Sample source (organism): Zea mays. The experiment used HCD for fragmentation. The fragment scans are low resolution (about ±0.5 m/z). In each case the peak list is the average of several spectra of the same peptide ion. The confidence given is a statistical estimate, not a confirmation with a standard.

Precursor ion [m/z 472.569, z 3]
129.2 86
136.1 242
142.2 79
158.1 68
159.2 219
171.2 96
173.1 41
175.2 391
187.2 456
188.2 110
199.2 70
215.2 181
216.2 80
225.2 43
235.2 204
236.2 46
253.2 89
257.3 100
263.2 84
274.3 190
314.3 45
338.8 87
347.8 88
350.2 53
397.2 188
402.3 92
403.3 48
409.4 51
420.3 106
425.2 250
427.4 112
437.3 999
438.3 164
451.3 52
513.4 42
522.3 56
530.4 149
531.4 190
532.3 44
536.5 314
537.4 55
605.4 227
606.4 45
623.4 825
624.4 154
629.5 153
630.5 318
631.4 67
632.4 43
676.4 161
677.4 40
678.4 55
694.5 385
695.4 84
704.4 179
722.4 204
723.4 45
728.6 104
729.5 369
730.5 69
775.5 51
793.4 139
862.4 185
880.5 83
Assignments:
| m/z | ion |
|---|---|
| 437.3 | y3 |
| 623.4 | y5 |
| 175.2 | y1 |
| 694.5 | y6 |
| 536.5 | y4 |
| 425.2 | b4 |
| 136.1 | imm(Y) |
| 605.4 | y5-H2O or b6-H2O |
| 722.4 | b7 |
| 274.3 | y2 |
| 862.4 | b9-H2O |
| 704.4 | b7-H2O |
| 438.3 | y3 iso1 |
| 676.4 | y6-H2O |
| 624.4 | y5 iso1 |
| 793.4 | b8 |
| 420.3 | y3-NH3 |
| 257.3 | y2-NH3 |
| 347.8 | y6++ |
| 338.8 | y6-H2O++ |
| 695.4 | y6 iso1 |
| 880.5 | b9 |
| 158.1 | y1-NH3 |
| 522.3 | b5 |
| 537.4 | y4 iso1 |
| 723.4 | b7 iso1 |
| 173.1 | b2 |
Proposed peptide: GDDHPTVASVYVR (0.99)
Chemical formula: C61H94N18O21; Theoretical neutral mass: 1414.6841 Da; Cleavages seen: 9 of 12